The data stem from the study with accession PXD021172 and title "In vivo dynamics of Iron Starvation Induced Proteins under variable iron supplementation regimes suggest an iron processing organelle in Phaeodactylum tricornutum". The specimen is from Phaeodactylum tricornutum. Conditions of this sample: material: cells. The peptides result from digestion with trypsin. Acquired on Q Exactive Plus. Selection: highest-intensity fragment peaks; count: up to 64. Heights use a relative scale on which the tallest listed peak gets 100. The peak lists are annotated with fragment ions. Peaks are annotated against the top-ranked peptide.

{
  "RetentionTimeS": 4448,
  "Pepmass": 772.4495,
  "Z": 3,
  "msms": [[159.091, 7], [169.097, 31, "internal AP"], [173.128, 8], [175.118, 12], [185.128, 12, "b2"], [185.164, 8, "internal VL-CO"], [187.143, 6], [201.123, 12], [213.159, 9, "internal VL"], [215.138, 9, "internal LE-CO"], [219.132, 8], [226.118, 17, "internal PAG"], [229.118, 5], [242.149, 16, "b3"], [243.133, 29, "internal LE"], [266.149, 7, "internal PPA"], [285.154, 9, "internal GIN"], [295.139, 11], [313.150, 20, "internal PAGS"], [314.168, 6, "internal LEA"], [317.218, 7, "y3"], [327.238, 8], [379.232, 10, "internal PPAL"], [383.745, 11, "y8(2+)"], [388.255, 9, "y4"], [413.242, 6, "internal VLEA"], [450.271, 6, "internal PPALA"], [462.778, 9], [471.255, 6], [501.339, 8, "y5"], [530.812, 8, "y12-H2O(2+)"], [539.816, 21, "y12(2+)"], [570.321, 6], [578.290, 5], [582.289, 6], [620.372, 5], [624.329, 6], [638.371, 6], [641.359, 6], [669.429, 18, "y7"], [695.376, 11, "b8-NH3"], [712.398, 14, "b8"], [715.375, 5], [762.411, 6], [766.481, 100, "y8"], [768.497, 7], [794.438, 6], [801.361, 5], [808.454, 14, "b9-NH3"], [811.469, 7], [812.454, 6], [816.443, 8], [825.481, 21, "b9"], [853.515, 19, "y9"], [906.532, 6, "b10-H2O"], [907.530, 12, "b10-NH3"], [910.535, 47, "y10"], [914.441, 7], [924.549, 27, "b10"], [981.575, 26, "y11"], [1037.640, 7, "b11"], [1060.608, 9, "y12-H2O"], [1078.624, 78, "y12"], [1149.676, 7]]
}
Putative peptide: ALGINSGVLVLEAPAGSPPALAGLK (confident)
Mods: none | Formula: C105H179N27O31 | Share of listed intensity explained: 77% | Cleavages seen: 15 of 24 | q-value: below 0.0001 | Protein match: PDZ domain-containing protein (PTTT1_LOCUS6723, A0A8J9WZH8) | Neutral mass: 2314.327 Da | Order taken from the database: A1-L2, I4-V8, E12-A13, P19-A20, G23-K25